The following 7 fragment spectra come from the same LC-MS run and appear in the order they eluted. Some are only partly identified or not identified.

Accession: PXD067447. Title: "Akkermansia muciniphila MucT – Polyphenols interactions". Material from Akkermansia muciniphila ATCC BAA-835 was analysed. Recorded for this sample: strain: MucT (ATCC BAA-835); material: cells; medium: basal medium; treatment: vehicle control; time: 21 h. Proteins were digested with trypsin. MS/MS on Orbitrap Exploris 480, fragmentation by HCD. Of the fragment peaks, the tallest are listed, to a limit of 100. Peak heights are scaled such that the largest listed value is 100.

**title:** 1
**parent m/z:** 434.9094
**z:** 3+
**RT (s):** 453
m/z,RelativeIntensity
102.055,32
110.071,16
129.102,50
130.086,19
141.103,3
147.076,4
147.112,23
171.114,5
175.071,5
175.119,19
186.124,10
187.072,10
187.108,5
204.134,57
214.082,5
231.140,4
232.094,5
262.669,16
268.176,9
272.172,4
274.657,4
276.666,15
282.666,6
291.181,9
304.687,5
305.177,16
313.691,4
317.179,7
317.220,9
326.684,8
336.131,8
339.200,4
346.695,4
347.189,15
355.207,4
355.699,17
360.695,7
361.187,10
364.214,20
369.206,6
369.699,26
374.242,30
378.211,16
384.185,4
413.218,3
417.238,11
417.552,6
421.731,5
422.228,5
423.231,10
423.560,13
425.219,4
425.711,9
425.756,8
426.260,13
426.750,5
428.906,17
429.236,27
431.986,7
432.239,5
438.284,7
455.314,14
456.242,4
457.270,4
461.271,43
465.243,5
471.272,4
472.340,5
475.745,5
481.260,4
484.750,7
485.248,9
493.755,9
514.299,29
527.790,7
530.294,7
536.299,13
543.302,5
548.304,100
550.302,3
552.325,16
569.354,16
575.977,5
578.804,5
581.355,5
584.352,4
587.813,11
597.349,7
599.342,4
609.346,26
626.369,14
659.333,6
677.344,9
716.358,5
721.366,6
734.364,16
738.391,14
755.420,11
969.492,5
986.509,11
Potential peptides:
#1 KRLGNGESSGLGK - 99%
Matched peaks:
- imm. E, 102.055
- y1-18, 129.102
- y1-17, 130.086
- internal-SS-28, 147.076
- y1, 147.112
- internal-LG, 171.114
- internal-SS, 175.071
- y2-18, 186.124
- internal-GE, 187.072
- y2-17, 187.108
- y2, 204.134
- internal-SSG-18, 214.082
- y5^2+, 231.140
- internal-SSG, 232.094
- b2-17, 268.176
- y6^2+, 274.657
- b5-17^2+, 276.666
- b6-18^2+, 304.687
- b6-17^2+, 305.177
- b6^2+, 313.691
- y3, 317.220
- b7-18^2+, 369.206
- b7-17^2+, 369.699
- y4, 374.242
- b7^2+, 378.211
- b8-17^2+, 413.218
- b8^2+, 421.731
- precursor-18^3+, 428.906
- precursor-17^3+, 429.236
- b4-17, 438.284
- b4, 455.314
- b9-18^2+, 456.242
- y5, 461.271
- b9^2+, 465.243
- b10-18^2+, 484.750
- b10-17^2+, 485.248
- b10^2+, 493.755
- y6-18, 530.294
- y6, 548.304
- b11^2+, 550.302
- b5-17, 552.325
- b5, 569.354
- b12^2+, 578.804
- y12^2+, 587.813
- b6-17, 609.346
- b6, 626.369
- y7-18, 659.333
- y7, 677.344
- y8-18, 716.358
- y8, 734.364
- b7-17, 738.391
- b7, 755.420
- b10-17, 969.492
- b10, 986.509

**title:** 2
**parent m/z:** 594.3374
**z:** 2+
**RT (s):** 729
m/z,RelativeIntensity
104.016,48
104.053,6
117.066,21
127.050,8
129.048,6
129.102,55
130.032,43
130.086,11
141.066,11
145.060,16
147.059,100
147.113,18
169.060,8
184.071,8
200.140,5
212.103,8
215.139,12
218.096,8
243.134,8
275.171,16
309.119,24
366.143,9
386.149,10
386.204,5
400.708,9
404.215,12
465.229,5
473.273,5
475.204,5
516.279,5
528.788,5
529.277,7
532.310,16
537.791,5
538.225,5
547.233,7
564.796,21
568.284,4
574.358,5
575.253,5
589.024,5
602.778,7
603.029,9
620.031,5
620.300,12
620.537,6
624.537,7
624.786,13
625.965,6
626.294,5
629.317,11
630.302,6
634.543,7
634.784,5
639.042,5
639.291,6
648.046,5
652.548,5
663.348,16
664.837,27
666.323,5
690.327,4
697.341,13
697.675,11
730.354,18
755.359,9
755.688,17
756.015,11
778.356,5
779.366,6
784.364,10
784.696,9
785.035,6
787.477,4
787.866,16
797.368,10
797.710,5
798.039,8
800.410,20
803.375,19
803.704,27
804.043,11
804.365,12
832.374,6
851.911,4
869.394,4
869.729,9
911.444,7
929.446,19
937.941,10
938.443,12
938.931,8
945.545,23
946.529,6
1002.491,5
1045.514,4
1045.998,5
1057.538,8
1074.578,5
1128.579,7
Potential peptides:
#1 LEGTNVEIGKK - 90%
Matched peaks:
- y1-18, 129.102
- y1-17, 130.086
- y1, 147.113
- a2, 215.139
- b2, 243.134
- y9^2+, 473.273
- y10-18^2+, 528.788
- y10-17^2+, 529.277
- y10^2+, 537.791
- y5, 574.358
- y7, 787.477
- y9, 945.545
- y10-17, 1057.538
- y10, 1074.578

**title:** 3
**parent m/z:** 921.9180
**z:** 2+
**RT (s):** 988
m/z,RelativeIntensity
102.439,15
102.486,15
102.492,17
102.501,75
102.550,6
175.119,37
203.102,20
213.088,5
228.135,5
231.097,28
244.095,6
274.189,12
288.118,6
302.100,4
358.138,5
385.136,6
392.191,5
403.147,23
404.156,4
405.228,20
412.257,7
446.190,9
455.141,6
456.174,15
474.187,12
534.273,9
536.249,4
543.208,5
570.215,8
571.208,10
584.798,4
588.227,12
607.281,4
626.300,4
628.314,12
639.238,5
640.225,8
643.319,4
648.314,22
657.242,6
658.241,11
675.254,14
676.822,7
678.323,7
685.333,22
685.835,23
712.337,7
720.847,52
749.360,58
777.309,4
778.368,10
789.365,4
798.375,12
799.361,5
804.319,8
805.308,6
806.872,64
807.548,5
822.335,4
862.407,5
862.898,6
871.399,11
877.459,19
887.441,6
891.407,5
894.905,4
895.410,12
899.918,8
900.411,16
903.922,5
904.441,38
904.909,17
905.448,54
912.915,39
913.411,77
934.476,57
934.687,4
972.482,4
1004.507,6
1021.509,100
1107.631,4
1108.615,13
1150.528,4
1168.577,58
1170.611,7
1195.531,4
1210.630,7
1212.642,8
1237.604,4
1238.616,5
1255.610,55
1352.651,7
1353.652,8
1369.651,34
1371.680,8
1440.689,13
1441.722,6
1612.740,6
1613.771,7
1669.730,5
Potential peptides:
#1 TEGDANSFSGKTNEMVR - 99%
Matched peaks:
- y1, 175.119
- a2, 203.102
- b2-18, 213.088
- b2, 231.097
- internal-NE, 244.095
- y2, 274.189
- b3, 288.118
- internal-EGD, 302.100
- internal-GDAN, 358.138
- b4-18, 385.136
- b4, 403.147
- y3, 405.228
- a5, 446.190
- b5-18, 456.174
- b5, 474.187
- y4, 534.273
- b6-18, 570.215
- b6-17, 571.208
- y10^2+, 584.798
- b6, 588.227
- y11^2+, 628.314
- y5, 648.314
- b7-18, 657.242
- b7-17, 658.241
- b7, 675.254
- y12-17^2+, 676.822
- y12^2+, 685.333
- y12^2+ isotope, 685.835
- y13-17^2+, 712.337
- y13^2+, 720.847
- y6, 749.360
- y14^2+, 778.368
- y15-17^2+, 798.375
- b8-18, 804.319
- b8-17, 805.308
- y15^2+, 806.872
- b8, 822.335
- y16^2+, 871.399
- y7, 877.459
- precursor-18^2+, 912.915
- precursor-17^2+, 913.411
- y8, 934.476
- y9, 1021.509
- y10, 1168.577
- b12, 1195.531
- y11-18, 1237.604
- y11-18 isotope, 1238.616
- y11, 1255.610
- y12-17, 1352.651
- y12-17 isotope, 1353.652
- y12, 1369.651
- y13, 1440.689
- y15, 1612.740

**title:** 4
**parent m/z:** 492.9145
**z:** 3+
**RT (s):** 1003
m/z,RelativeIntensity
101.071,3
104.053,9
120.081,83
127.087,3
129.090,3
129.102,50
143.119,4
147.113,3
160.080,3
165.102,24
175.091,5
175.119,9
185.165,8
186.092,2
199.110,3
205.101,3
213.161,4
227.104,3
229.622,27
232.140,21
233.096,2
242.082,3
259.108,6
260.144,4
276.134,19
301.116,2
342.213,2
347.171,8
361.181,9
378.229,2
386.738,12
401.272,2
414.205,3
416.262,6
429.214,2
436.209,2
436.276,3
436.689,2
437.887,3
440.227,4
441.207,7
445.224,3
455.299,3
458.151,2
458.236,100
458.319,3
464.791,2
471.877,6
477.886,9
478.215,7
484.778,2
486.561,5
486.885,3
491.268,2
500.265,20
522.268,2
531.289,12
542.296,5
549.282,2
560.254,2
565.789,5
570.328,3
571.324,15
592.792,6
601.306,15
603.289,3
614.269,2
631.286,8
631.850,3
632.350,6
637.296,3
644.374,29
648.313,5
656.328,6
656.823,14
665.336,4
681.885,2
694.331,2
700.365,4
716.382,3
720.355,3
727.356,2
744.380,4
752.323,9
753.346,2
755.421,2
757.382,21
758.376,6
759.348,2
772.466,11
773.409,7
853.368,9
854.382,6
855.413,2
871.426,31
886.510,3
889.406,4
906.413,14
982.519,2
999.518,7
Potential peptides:
#1 FQAMKNGEIPEGR - 99%
Matched peaks:
- imm. Q, 101.071
- imm. M, 104.053
- imm. F, 120.081
- y1, 175.119
- internal-PE-28, 199.110
- internal-PE, 227.104
- y4^2+, 229.622
- y2, 232.140
- b2-17, 259.108
- internal-MK, 260.144
- b2, 276.134
- internal-NGE, 301.116
- b3, 347.171
- y3, 361.181
- y8^2+, 436.209
- y4-18, 440.227
- y4-17, 441.207
- internal-AMKN, 445.224
- y4, 458.236
- b4, 478.215
- y9-18^2+, 491.268
- y9^2+, 500.265
- y10^2+, 565.789
- y5, 571.324
- y11-17^2+, 592.792
- y11^2+, 601.306
- y12-18^2+, 656.328
- y12-17^2+, 656.823
- y12^2+, 665.336
- y6, 700.365
- b6, 720.355
- y7, 757.382
- b7-18, 759.348
- y8, 871.426
- b8, 906.413
- y9, 999.518
Probably co-isolated: GGVKLDLQR [z=2] - b4 342.213, y3 416.262, b5 455.299, y4 531.289, b6 570.328, y5 644.374, y6 772.466

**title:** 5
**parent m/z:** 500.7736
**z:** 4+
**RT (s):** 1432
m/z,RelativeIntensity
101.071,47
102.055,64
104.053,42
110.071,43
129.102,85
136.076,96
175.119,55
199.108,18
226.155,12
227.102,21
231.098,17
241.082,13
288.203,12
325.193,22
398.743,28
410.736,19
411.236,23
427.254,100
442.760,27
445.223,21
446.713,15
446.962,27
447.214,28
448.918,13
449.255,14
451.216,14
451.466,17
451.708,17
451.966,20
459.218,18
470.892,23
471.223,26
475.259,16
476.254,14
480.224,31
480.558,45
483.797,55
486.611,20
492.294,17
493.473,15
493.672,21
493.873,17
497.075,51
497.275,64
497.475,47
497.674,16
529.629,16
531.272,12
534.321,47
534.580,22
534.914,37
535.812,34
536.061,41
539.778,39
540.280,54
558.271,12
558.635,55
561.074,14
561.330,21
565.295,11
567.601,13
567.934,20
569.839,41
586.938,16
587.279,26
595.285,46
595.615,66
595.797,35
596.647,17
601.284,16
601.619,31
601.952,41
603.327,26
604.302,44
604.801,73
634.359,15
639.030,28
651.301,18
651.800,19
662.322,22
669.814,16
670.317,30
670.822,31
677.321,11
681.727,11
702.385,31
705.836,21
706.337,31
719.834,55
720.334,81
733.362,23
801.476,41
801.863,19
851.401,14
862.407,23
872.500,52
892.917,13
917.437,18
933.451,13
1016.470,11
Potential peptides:
#1 TQRFEAEATLGPLASPRR - 90%
Matched peaks:
- imm. Q, 101.071
- imm. E, 102.055
- y1, 175.119
- y7^2+, 398.743
- y8^2+, 427.254
- y9^2+, 483.797
- y10^2+, 534.321
- y11-17^2+, 561.330
- y11^2+, 569.839
- y12^2+, 634.359
- b5, 662.322
- b6, 733.362
- b7, 862.407
- b8, 933.451
- b9-18, 1016.470

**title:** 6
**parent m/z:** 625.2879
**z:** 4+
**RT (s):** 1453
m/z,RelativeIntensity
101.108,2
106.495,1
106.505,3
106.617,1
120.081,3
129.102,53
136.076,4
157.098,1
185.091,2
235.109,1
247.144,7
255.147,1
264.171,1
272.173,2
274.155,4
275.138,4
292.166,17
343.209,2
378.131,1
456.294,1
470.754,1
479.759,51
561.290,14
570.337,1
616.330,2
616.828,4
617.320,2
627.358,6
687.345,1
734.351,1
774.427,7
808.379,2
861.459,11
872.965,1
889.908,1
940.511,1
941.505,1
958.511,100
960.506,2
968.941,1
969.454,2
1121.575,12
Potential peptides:
#1 FDDALSAYGSHEGAASNKEEMLR - 55%
#2 FDDALSAYGSHEGAAANKEEM(ox)LR - 5%
More than one peptide fits the precursor and some of the fragments.
Matched peaks (first sequence):
- imm. K, 101.108
- imm. F, 120.081
- imm. Y, 136.076
- a2, 235.109
- b3, 378.131
- y15^2+, 808.379
- y16^2+, 889.908
- y18^2+, 968.941
Probably co-isolated: KYPSFGNLAPR [z=2] - y2 272.173, b2 292.166, y3 343.209, y4 456.294, y5 570.337, y6 627.358, y7 774.427, y8 861.459, y9 958.511, y10 1121.575

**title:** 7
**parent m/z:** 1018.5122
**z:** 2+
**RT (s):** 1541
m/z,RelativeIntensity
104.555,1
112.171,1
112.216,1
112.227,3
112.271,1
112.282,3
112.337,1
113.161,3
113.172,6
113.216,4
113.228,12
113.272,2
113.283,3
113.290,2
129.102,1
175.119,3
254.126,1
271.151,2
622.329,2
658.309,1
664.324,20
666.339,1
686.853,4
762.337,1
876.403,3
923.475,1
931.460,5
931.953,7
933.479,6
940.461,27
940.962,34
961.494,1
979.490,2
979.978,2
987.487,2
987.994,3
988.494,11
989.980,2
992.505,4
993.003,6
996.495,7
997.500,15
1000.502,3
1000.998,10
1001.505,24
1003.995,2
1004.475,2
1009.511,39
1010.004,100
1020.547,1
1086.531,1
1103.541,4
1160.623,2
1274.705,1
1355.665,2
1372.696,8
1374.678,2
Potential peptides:
#1 NRIYGTVEARPDWCISR - 90%
Matched peaks:
- y1, 175.119
- b2-17, 254.126
- b2, 271.151
- y5, 664.324
- b12^2+, 686.853
- y7, 876.403
- b16^2+, 931.460
- b8, 933.479
- y16^2+, 961.494
- b9-17, 987.487
- precursor-18^2+, 1009.511
- precursor-17^2+, 1010.004
- y9, 1103.541
- b10, 1160.623
- b12-17, 1355.665
- b12, 1372.696